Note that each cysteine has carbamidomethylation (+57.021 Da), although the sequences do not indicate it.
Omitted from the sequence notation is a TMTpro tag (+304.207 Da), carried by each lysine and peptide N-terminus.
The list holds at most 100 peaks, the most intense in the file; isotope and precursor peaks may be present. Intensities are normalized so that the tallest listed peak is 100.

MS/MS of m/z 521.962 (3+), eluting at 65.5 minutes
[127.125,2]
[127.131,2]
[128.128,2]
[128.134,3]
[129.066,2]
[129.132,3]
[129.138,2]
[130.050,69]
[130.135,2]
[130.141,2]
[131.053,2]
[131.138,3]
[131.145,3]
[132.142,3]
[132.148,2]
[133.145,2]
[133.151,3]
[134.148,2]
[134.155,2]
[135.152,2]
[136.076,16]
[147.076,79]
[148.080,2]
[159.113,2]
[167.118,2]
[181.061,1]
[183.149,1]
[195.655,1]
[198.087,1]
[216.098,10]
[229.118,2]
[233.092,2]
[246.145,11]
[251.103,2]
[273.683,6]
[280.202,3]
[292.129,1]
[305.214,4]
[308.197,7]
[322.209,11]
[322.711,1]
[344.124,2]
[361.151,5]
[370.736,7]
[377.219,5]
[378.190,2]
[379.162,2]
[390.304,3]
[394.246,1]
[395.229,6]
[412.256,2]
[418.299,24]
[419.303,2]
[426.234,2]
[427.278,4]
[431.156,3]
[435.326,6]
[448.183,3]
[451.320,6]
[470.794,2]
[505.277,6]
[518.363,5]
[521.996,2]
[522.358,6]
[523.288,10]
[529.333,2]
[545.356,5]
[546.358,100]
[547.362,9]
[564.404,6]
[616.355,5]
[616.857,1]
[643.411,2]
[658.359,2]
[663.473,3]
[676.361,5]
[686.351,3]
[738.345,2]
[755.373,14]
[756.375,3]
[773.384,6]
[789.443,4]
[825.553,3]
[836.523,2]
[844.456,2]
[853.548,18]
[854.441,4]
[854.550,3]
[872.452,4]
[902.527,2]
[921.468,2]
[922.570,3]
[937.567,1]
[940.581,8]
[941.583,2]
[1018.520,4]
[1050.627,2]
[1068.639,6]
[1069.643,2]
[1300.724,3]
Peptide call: LQPPLSQYSVQ (0.99)
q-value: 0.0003
Cleavage: one end was not made by the enzyme
Order taken from the database: P4-L5, Y8-S9
Peak assignments:
m/z 127.13: reporter ion
m/z 127.13: reporter ion
m/z 128.13: reporter ion
m/z 128.13: reporter ion
m/z 129.07: y1-H2O
m/z 129.13: reporter ion
m/z 129.14: reporter ion
m/z 130.14: reporter ion
m/z 130.14: reporter ion
m/z 131.14: reporter ion
m/z 131.15: reporter ion
m/z 132.14: reporter ion
m/z 132.15: reporter ion
m/z 133.15: reporter ion
m/z 133.15: reporter ion
m/z 134.15: reporter ion
m/z 134.16: reporter ion
m/z 135.15: reporter ion
m/z 136.08: imm Y
m/z 147.08: y1
m/z 148.08: y1 M+1
m/z 198.09: SQ-H2O internal
m/z 216.10: SQ internal
m/z 229.12: y2-NH3
m/z 233.09: YS-H2O internal
m/z 246.15: y2
m/z 251.10: YS internal
m/z 292.13: QY internal
m/z 305.21: intact tag
m/z 308.20: PPL internal
m/z 361.15: SQY-H2O internal
m/z 379.16: SQY internal
m/z 390.30: a1
m/z 395.23: PPLS internal
m/z 418.30: b1
m/z 419.30: b1 M+1
m/z 426.23: PLSQ internal
m/z 518.36: a2
m/z 523.29: PPLSQ internal
m/z 529.33: b2-NH3
m/z 546.36: b2
m/z 547.36: b2 M+1
m/z 643.41: b3
m/z 686.35: PPLSQY internal
m/z 825.55: a5
m/z 836.52: b5-NH3
m/z 853.55: b5
m/z 854.55: b5 M+1
m/z 921.47: y8
m/z 922.57: b6-H2O
m/z 940.58: b6
m/z 941.58: b6 M+1
m/z 1018.52: y9
m/z 1050.63: b7-H2O
m/z 1068.64: b7
m/z 1069.64: b7 M+1
m/z 1300.72: b9-H2O

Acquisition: Species of origin: Mus musculus. Experimental condition: extract: streptavidin-enriched biotinylated proteins; fraction: fraction 7. Proteins were digested with trypsin. Peptides were fragmented with HCD.